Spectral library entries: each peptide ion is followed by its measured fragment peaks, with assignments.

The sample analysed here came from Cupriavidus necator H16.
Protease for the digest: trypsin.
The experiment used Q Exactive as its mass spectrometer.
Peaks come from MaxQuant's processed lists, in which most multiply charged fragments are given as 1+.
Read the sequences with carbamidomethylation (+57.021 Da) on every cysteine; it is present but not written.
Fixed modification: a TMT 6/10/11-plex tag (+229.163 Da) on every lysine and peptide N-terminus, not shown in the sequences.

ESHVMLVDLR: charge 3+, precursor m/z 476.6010
#1 m/z: 104.05 Int.: 501 immonium M
#2 m/z: 110.07 Int.: 4106 immonium H
#3 m/z: 111.06 Int.: 372
#4 m/z: 112.09 Int.: 322 immonium R-17
#5 m/z: 115.09 Int.: 278
#6 m/z: 116.07 Int.: 292
#7 m/z: 120.08 Int.: 779
#8 m/z: 133.09 Int.: 295
#9 m/z: 136.08 Int.: 524
#10 m/z: 143.12 Int.: 278
#11 m/z: 155.12 Int.: 479
#12 m/z: 156.11 Int.: 457
#13 m/z: 158.09 Int.: 783 y_1-17
#14 m/z: 167.09 Int.: 293
#15 m/z: 173.15 Int.: 336
#16 m/z: 175.12 Int.: 2688 y_1
#17 m/z: 177.10 Int.: 364
#18 m/z: 185.17 Int.: 229
#19 m/z: 201.12 Int.: 432 DL-28 internal
#20 m/z: 203.12 Int.: 420 VM-28 internal
#21 m/z: 217.14 Int.: 765 ML-28 internal
#22 m/z: 229.12 Int.: 296 DL internal
#23 m/z: 230.17 Int.: 2409 tag ion
#24 m/z: 231.12 Int.: 280 VM internal
#25 m/z: 245.13 Int.: 558 ML internal
#26 m/z: 271.18 Int.: 831 y_2-17
#27 m/z: 288.20 Int.: 8402 y_2
#28 m/z: 315.26 Int.: 336
#29 m/z: 327.69 Int.: 479
#30 m/z: 328.19 Int.: 426 y_8^3
#31 m/z: 331.22 Int.: 486 a_1
#32 m/z: 343.26 Int.: 518
#33 m/z: 359.21 Int.: 1366 b_1
#34 m/z: 376.28 Int.: 907
#35 m/z: 386.20 Int.: 264 y_3-17
#36 m/z: 400.28 Int.: 253
#37 m/z: 403.23 Int.: 415 y_3
#38 m/z: 414.29 Int.: 320
#39 m/z: 428.24 Int.: 437 b_2-18
#40 m/z: 445.26 Int.: 249
#41 m/z: 446.25 Int.: 2920 b_2
#42 m/z: 459.23 Int.: 246 MLVD internal
#43 m/z: 502.30 Int.: 560 y_4
#44 m/z: 527.38 Int.: 351
#45 m/z: 528.34 Int.: 264
#46 m/z: 537.30 Int.: 827
#47 m/z: 555.31 Int.: 9999 a_3
#48 m/z: 565.30 Int.: 749 b_3-18
#49 m/z: 583.31 Int.: 9257 b_3
#50 m/z: 599.37 Int.: 253
#51 m/z: 610.38 Int.: 309
#52 m/z: 615.38 Int.: 1293 y_5
#53 m/z: 682.38 Int.: 2441 b_4
#54 m/z: 746.42 Int.: 2199 y_6
#55 m/z: 795.50 Int.: 518
#56 m/z: 797.51 Int.: 461
#57 m/z: 813.42 Int.: 663 b_5
#58 m/z: 845.49 Int.: 448 y_7
#59 m/z: 921.46 Int.: 401
#60 m/z: 952.62 Int.: 2688
#61 m/z: 1113.63 Int.: 378
#62 m/z: 1221.74 Int.: 288
#63 m/z: 1252.74 Int.: 813
#64 m/z: 1267.75 Int.: 1850
Confidence: near certain